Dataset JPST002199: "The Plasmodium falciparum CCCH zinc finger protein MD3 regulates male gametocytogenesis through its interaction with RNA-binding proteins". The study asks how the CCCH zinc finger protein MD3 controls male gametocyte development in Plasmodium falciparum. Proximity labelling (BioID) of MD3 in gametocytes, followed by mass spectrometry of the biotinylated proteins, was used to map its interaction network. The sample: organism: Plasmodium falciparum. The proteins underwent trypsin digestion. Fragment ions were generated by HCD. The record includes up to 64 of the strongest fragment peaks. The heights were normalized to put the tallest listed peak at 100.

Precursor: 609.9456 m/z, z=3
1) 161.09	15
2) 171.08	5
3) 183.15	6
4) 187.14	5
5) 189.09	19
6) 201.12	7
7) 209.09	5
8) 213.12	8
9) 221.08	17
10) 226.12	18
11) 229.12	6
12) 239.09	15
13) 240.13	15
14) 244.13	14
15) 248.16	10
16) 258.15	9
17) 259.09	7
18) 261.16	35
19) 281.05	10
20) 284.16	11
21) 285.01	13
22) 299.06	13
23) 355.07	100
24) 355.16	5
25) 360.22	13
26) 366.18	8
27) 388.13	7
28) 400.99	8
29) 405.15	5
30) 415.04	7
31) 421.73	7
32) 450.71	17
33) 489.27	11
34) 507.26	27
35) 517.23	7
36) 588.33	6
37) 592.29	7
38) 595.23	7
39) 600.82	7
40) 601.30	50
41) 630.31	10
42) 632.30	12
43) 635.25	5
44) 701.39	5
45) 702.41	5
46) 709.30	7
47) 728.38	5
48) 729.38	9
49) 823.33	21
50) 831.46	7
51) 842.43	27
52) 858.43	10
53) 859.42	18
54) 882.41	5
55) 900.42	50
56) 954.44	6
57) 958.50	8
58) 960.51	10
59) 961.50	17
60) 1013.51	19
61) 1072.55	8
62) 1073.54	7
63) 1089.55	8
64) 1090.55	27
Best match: DIHNDNNYPLNENQK (prob. 0.90)
Theoretical neutral mass: 1826.8184 Da; Mass error: -1.8 ppm; Order taken from the database: D1-I2, N4-N6, P9-L10, N11-K15
Peak identities:
mz,ion
201.12,a2
229.12,b2
258.15,y2-NH3
355.16,b6^2
366.18,b3
421.73,y7^2
632.30,y5
709.30,b6
823.33,b7
842.43,y7